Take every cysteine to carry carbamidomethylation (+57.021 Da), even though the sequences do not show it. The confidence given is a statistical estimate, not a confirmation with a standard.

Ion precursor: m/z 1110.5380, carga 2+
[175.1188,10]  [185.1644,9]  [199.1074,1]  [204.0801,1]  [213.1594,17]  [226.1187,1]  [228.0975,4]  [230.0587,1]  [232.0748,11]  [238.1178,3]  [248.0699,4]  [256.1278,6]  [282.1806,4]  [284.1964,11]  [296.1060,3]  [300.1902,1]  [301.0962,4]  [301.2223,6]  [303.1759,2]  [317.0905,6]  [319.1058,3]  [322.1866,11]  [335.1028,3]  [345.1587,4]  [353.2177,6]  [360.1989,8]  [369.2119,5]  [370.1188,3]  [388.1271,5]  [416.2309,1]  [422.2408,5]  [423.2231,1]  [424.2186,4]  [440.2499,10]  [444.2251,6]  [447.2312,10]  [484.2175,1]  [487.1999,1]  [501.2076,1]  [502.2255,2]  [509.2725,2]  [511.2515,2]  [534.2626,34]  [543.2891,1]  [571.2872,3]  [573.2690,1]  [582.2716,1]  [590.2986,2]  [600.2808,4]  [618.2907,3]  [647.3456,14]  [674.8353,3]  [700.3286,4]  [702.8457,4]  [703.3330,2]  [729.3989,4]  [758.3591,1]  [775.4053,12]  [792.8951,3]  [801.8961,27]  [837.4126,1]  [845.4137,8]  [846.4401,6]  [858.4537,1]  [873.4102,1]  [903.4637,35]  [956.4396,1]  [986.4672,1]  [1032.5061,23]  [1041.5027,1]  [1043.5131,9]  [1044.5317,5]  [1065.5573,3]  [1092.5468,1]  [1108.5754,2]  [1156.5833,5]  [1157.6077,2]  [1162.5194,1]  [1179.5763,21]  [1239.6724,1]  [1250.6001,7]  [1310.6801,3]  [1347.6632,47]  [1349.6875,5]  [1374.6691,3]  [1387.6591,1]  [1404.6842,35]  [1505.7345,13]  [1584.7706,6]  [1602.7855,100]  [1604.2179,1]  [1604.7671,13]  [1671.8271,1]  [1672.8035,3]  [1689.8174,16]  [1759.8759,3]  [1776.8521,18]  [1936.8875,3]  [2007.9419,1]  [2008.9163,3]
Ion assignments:
1602.7855: y16
1347.6632: y13
1404.6842: y14
903.4637: y9
534.2626: y5
801.8961: y16^2
1032.5061: y10
1179.5763: y11
1776.8521: y18
213.1594: b2
1689.8174: y17
647.3456: y6
1505.7345: y15
775.4053: y7
284.1964: b3
232.0748: internal-AC
447.2312: y4
175.1188: y1
185.1644: a2
360.1989: y3
845.4137: y17^2
1250.6001: y12
846.4401: y8
1584.7706: y16-H2O
317.0905: internal-CSS-H2O
444.2251: b4
256.1278: internal-PTG
424.2186: internal-PTGPA
248.0699: internal-CS
345.1587: internal-LAC
702.8457: y14^2
301.0962: internal-ACS-H2O
600.2808: b6-H2O
238.1178: internal-PTG-H2O
792.8951: y16-H2O^2
571.2872: internal-PTGPAF
1672.8035: y17-NH3
335.1028: internal-CSS
1936.8875: y19
319.1058: internal-ACS
618.2907: b6
502.2255: internal-PAFEG
303.1759: y2
590.2986: a6
204.0801: internal-AC-CO
573.2690: internal-PAFEGA
1387.6591: y14-NH3
230.0587: internal-CS-H2O
1041.5027: b11
416.2309: a4
226.1187: internal-GPA
199.1074: internal-PT
873.4102: b9
Proposed sequence: VLACSSPTGPAFEGAQISSGQR (prob. 99%)
PTMs: only the fixed ones; Formula: C93H150N28O33S; Calculated mass: 2219.0641 Da; Protein's organism: Ruegeria pomeroyi; Neutral mass: 2219.061 Da

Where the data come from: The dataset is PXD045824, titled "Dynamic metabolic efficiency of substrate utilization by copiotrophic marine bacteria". Species listed for the study: Alteromonas macleodii and Ruegeria pomeroyi DSS-3. The digest was prepared with trypsin. Recorded on Orbitrap Fusion.